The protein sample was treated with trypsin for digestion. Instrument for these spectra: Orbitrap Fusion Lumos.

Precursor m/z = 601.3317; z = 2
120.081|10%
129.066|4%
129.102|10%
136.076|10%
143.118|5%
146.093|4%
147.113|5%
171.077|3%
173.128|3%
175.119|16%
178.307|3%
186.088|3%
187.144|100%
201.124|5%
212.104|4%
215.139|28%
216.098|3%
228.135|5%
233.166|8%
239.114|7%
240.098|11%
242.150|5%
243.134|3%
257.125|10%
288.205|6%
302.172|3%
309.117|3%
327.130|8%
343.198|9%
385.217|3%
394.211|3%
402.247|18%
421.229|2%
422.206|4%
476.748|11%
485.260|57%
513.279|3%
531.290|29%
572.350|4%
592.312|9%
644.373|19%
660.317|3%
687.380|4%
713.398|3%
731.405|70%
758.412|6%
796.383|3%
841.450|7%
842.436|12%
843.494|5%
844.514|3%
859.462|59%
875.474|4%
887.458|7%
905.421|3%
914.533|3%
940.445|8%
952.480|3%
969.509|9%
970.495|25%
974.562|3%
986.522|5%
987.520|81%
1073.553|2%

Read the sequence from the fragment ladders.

The precursor has m/z 601.3317 and charge 2+, which gives a neutral mass of 1200.649 Da.

y fragments, read from the C-terminus, starting with one water and one proton (19.018):
y1 175.119: +156.101 = R
y2 288.205: +113.086 = L/I
y3 402.247: +114.042 = N
y4 531.290: +129.043 = E
y5 644.373: +113.083 = L/I
y6 731.405: +87.032 = S
y7 859.462: +128.057 = Q
y8 987.520: +128.058 = Q
Whole peptide (MH+) minus the last y ion: 214.14 = a gap that fits L/I + T (order open)

With a proton (1.007) as the starting point, the b ladder from the N-terminus reads:
b2 215.139: +214.132 = a gap that fits L/I + T (order open)
b3 343.198: +128.059 = Q

Result: (214.132 Da)QQSLENLR, incomplete where a mass is shown. Each L may be isoleucine.

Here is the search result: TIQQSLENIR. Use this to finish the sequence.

TI weighs 214.132, for the gap of 214.132.
Its calculated mass is 1200.646 Da, and the precursor gives 1200.649.

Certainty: 99%
What each peak is:
ion	m/z
a2	187.14
y8	987.52
y6	731.41
y7	859.46
y8-H2O^2+	485.26
y4	531.29
b2	215.14
y8-NH3	970.50
y5	644.37
y3	402.25
y1	175.12
y7-NH3	842.44
int(QQ)	257.13
b3	343.20
y8-H2O	969.51
y7-H2O	841.45
y2	288.21
int(SL)	201.12
int(NI)	228.14
int(IQ)	242.15
int(LE)	243.13
y6-H2O	713.40
y3-NH3	385.22
int(QS)	216.10
y4-H2O	513.28
int(SL-CO)	173.13
y7-H2O^2+	421.23